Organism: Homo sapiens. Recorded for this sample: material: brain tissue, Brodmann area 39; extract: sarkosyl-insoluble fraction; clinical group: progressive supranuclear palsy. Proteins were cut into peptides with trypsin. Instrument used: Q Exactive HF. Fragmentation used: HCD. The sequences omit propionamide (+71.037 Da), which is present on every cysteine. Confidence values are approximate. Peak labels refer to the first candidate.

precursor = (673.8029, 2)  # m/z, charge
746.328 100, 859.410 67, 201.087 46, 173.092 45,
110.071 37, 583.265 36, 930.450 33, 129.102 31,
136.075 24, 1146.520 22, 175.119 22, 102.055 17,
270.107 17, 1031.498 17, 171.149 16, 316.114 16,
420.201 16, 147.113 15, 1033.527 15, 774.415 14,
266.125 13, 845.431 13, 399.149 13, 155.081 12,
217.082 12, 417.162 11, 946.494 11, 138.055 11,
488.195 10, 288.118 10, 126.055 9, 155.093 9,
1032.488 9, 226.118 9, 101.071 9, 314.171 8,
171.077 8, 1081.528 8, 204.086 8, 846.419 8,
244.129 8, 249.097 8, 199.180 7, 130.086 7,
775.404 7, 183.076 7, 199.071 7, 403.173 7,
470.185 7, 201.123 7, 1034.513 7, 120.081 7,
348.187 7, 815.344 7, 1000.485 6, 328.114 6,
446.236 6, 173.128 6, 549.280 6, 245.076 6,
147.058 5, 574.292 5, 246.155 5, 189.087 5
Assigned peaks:
| m/z | ion |
|---|---|
| 175.119 | y1 +R |
| 246.155 | y2 +A |
| 420.201 | y3 +C |
| 583.265 | y4 +Y |
| 746.328 | y5 +Y |
| 859.410 | y6 +I |
| 930.450 | y7 +A |
| 1031.498 | y8 +T |
| 1146.520 | y9 +D |
| 201.087 | b2 +AE |
| 316.114 | b3 +D |
| 417.162 | b4 +T |
| 488.195 | b5 +A |
| 403.173 | y3-NH3 |
| 183.076 | b2-H2O |
| 399.149 | b4-H2O |
| 470.185 | b5-H2O |
| 173.092 | a2 |
| 288.118 | a3 |
| 189.087 | int DT-CO |
| 199.071 | int DT-H2O |
| 217.082 | int DT |
| 245.076 | int ED |
| 102.055 | imm. E |
| 136.075 | imm. Y |
Peptide: AEDTAIYYCAR
Match probability: 90%
Competing matches: none in contention
Chemical formula: C58H87N15O20S | Theoretical neutral mass: 1345.5973 Da | Precursor mass error: -4.5 ppm | Intensity explained: 58% | Backbone bonds with an ion: 9 of 10